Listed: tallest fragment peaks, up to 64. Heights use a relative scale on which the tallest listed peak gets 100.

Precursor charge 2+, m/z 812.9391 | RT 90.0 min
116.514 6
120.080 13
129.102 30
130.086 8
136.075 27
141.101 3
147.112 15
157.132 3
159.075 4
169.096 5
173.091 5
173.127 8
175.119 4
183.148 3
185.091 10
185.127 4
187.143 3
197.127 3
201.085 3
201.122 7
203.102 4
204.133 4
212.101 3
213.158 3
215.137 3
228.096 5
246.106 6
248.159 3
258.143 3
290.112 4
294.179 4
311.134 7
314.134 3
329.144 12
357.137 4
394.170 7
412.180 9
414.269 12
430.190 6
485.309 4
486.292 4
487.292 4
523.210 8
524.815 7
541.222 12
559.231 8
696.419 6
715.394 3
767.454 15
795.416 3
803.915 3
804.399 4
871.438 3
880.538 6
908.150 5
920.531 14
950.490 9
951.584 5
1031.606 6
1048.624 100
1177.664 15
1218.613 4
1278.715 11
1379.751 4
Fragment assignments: imm F 120.08, y1-H2O 129.10, y1-NH3 130.09, int PA-CO 141.10, y1 147.11, int AI-CO 157.13, int GT 159.08, int PA 169.10, int TT-H2O 185.09, int AI 185.13, int TT 203.10, b3-H2O 228.10, b3 246.11, y2 294.18, b4-H2O 329.14, b5-H2O 430.19, y9++ 524.82, b6-H2O 559.23, y5 696.42, y6 767.45, parent-H2O++ 803.92, y7 880.54, y8 951.58, y9-NH3 1031.61, y9 1048.62, y10 1177.66, y11 1278.72, y12 1379.75
Proposed peptide: SGTTTEPAIAFRVFK 99%
PTMs: none; Elemental formula: C74H117N19O22; Calculated monoisotopic mass: 1623.8621 Da; Error: +1.0 ppm; Matched intensity: 60%; Cleavages seen: 10 of 14; Order not shown by the fragments: S1-T3, F11-V13

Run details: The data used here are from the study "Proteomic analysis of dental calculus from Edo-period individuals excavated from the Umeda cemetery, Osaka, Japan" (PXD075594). Sample details: organism: Homo sapiens; material: dental calculus (archaeological). The proteins had been digested by trypsin. Measured on Q Exactive Plus (HCD).